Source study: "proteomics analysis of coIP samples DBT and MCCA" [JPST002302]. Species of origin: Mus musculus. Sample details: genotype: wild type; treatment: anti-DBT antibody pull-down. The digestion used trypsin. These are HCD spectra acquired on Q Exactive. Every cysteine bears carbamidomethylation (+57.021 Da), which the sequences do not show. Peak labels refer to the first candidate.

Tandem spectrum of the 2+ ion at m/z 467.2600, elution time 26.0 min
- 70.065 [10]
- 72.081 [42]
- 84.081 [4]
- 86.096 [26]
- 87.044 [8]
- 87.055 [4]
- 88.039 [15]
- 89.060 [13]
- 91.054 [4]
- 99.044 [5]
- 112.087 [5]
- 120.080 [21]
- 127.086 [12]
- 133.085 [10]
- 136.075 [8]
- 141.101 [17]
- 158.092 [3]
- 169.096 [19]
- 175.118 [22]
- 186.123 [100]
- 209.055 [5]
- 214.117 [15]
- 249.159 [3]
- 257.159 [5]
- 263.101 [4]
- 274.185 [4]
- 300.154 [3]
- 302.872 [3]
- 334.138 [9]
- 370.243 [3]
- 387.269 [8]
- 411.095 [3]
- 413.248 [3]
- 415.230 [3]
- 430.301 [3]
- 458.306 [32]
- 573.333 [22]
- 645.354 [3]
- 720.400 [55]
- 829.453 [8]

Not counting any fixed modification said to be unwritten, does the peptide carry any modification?
Yes. On the peptide: deamidation on N4.

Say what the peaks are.
175.118 y1 +R, 274.185 y2 +V, 387.269 y3 +L, 458.306 y4 +A, 573.333 y5 +N[Deamidated], 720.400 y6 +F, 214.117 b2 +NV, 158.092 y1-NH3, 257.159 y2-NH3, 370.243 y3-NH3, 87.055 a1, 186.123 a2, 263.101 FN[Deamidated] internal, 300.154 N[Deamidated]AL internal, 334.138 FN[Deamidated]A internal, 72.081 imm(V), 86.096 imm(L/I), 112.087 imm(R-NH3), 120.080 imm(F)

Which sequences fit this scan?
- NVFN[Deamidated]ALVR	0.99

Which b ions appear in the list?
b2.

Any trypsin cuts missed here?
It has none.